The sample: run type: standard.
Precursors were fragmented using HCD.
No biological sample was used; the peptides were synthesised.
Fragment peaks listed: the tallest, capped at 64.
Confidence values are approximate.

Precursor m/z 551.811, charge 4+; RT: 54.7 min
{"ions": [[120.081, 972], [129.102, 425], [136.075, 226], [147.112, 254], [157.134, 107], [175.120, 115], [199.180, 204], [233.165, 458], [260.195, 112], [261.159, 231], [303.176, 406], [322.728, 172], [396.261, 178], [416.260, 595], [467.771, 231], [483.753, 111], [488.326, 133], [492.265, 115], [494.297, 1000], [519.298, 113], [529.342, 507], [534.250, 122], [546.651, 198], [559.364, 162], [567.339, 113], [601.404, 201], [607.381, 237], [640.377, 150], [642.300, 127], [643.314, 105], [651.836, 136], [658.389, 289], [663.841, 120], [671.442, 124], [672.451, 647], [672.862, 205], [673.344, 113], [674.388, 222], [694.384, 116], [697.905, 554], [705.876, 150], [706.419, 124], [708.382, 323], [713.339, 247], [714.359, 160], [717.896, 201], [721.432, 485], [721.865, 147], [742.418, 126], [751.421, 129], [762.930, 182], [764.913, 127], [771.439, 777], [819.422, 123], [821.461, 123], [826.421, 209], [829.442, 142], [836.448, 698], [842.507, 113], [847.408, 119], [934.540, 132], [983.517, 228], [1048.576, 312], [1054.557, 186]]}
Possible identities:
  EFVHFALYNKIAIELLQR | good
PTMs: none; Chemical formula: C105H162N26O26; Share of listed intensity explained: 30%; Cleavages seen: 6 of 17; Observed mass: 2203.215 Da
Fragment ions: 120.081 [Imm-F], 136.075 [Imm-Y], 175.120 [y1+], 303.176 [y2+], 416.260 [y3+], 529.342 [y4+], 640.377 [y5-H2O+], 642.300 [b5-H2O+], 658.389 [y5+], 672.862 [b11-H2O++], 673.344 [b11-NH3++], 708.382 [b12-H2O++], 713.339 [b6-H2O+], 764.913 [b13-H2O++], 826.421 [b7-H2O+], 829.442 [b14-H2O++], 842.507 [y7+]